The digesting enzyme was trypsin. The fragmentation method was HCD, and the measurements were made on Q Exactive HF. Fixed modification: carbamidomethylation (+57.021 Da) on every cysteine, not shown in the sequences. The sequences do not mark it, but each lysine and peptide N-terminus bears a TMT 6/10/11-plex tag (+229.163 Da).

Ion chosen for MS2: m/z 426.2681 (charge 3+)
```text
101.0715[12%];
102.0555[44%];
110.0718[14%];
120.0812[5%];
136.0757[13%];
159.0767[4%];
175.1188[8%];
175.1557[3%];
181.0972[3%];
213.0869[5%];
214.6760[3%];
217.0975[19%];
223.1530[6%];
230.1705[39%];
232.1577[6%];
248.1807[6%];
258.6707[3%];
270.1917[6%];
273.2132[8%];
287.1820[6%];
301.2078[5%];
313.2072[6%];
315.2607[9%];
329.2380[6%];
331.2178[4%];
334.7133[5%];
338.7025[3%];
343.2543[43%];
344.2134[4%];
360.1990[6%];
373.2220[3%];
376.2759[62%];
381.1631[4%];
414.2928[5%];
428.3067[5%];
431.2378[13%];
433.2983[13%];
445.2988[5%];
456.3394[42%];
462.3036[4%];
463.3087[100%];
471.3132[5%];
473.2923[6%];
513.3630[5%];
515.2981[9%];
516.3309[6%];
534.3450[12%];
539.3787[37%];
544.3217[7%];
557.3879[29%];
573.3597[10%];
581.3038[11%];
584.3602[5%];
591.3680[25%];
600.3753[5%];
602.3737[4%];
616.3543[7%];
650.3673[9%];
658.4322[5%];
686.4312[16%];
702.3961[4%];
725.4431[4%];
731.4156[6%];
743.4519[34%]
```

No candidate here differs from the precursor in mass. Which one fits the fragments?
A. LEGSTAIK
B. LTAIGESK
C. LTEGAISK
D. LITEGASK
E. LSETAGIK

The answer is D, LITEGASK. Matches (b and y ions) = 3 for A, 4 for B, 4 for C, 10 for D and 3 for E.

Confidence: 99%
Ions assigned: {"imm E": 102.0555, "internal AS": 159.0767, "y2-H2O^2": 223.1530, "intact tag": 230.1705, "y2^2": 232.1577, "y3-H2O^2": 258.6707, "y4-H2O^2": 287.1820, "a1": 315.2607, "b1": 343.2543, "y1": 376.2759, "y2-H2O": 445.2988, "b2": 456.3394, "y2": 463.3087, "y3-H2O": 516.3309, "y3": 534.3450, "b3-H2O": 539.3787, "b3": 557.3879, "y4-H2O": 573.3597, "y4": 591.3680, "a4": 658.4322, "b4": 686.4312, "y5-H2O": 702.3961, "b5-H2O": 725.4431, "b5": 743.4519}
Further peaks fit a co-eluting peptide: ALTSELANAR (3+, m/z 425.58): y1 175.1188, y3 360.1990, b2 414.2928, y4 431.2378, y5 544.3217, b4 602.3737, b5 731.4156